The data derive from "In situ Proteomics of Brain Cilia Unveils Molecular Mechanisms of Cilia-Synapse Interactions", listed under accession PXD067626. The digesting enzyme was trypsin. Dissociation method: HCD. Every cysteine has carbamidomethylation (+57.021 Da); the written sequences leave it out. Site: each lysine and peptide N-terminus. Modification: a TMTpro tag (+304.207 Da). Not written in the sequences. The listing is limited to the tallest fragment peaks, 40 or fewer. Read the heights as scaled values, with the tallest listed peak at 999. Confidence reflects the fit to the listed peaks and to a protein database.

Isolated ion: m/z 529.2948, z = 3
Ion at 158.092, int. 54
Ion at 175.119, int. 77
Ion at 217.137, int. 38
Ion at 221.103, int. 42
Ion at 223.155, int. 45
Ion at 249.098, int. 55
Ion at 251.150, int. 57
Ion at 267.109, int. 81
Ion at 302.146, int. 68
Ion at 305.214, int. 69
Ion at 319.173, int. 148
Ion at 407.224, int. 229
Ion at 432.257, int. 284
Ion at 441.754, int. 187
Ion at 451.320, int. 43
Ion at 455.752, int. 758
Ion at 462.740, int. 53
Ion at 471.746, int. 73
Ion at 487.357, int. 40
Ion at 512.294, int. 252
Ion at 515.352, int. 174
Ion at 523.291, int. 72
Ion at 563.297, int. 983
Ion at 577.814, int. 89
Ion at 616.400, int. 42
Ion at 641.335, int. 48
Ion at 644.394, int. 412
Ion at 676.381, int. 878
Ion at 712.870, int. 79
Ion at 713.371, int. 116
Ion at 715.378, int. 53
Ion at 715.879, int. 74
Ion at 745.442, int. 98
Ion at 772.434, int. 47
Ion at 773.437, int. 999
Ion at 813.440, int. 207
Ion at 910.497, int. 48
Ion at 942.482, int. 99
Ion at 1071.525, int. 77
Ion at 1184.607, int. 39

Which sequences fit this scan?
PLEEHLMISGR
Confidence: 0.99

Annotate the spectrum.
175.12 (y1), 319.17 (y3), 432.26 (y4), 563.30 (y5), 676.38 (y6), 813.44 (y7), 407.22 (y7²⁺), 942.48 (y8), 471.75 (y8²⁺), 1071.53 (y9), 1184.61 (y10), 515.35 (b2), 644.39 (b3), 773.44 (b4), 910.50 (b5), 455.75 (b5²⁺), 512.29 (b6²⁺), 577.81 (b7²⁺), 158.09 (y1-NH3), 302.15 (y3-NH3), 462.74 (y8-H2O²⁺), 487.36 (a2), 616.40 (a3), 745.44 (a4), 523.29 (prec-H2O³⁺), 223.16 (internal-HL-CO), 249.10 (internal-EH-H2O), 251.15 (internal-HL), 267.11 (internal-EH), 305.21 (intact tag)